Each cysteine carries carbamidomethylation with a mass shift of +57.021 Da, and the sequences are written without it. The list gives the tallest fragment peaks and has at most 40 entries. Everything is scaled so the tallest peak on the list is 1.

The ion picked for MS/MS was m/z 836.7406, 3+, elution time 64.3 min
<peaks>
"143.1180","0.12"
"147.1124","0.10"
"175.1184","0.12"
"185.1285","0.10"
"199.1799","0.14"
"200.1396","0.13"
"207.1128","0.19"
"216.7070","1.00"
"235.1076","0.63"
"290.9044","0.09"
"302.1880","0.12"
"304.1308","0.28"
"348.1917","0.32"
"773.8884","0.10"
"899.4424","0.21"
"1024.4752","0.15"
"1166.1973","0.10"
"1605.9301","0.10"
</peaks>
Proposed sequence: YALLSNDNAFLSYHPHQFSQR, probability 0.90
Chemical formula: C114H162N32O33; Monoisotopic mass: 2507.1982 Da; Mass error: +0.7 ppm; Explained intensity: 45%; Cleavages seen: 6 of 20; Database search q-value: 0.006; Protein: Alpha-L-iduronidase (IDUA, A0AAA9TNQ4); Organism: Bos taurus; Order not shown by the fragments: Y1-A2, S5-A9, F10-H14, P15-Q20
Assigned peaks: 175.12 y(1) | 185.13 internal-AL | 207.11 a(2) | 235.11 b(2) | 348.19 b(3) | 773.89 y(12)^2 | 899.44 y(7) | 1024.48 y(17)^2

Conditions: Species: Bos taurus. The protease used was trypsin. The fragmentation method was HCD, and the measurements were made on Q Exactive HF.